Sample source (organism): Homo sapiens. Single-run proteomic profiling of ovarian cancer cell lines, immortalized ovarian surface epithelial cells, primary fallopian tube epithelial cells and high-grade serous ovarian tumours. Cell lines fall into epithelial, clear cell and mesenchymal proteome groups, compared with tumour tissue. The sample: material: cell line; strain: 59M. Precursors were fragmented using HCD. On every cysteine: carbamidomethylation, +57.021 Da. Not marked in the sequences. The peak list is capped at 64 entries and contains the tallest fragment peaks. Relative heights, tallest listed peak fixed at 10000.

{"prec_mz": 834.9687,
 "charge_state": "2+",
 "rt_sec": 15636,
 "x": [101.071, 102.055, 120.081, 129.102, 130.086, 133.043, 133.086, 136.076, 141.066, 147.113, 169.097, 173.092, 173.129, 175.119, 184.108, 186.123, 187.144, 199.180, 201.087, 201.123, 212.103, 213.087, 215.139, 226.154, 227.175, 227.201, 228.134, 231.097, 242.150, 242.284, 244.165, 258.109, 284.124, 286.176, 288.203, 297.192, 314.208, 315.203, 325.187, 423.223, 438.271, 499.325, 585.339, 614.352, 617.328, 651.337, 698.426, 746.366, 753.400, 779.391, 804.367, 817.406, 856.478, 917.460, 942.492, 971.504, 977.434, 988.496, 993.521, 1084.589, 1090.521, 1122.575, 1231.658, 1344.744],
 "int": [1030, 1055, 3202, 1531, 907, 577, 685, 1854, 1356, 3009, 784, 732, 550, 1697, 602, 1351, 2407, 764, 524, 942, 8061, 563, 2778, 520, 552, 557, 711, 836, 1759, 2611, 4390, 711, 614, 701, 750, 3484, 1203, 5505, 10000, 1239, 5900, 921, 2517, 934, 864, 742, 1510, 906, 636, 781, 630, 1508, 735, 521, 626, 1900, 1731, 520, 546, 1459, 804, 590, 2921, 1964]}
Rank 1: [Carbamyl]-PAIIFIDELDAIAPK
Confidence: 90%
Precursor error: +5.6 ppm
Protein: Transitional endoplasmic reticulum ATPase (VCP, P55072)
Position in protein: 298-312
Taxon: Homo sapiens
Precursor neutral mass: 1667.923 Da
Order not fixed by the main ion series: A11-I12
Assigned peaks:
102.055,Imm-E
120.081,Imm-F
129.102,y1-H2O
130.086,y1-NH3
141.066,b1
147.113,y1
169.097,int. AP
184.108,a2
199.180,int. II-CO
212.103,b2
226.154,y2-H2O
227.175,int. II
244.165,y2
297.192,a3
315.203,y3
325.187,b3
438.271,b4
499.325,y5
585.339,b5
614.352,y6
698.426,b6
856.478,y8
942.492,b8
971.504,y9
1084.589,y10
1231.658,y11
1344.744,y12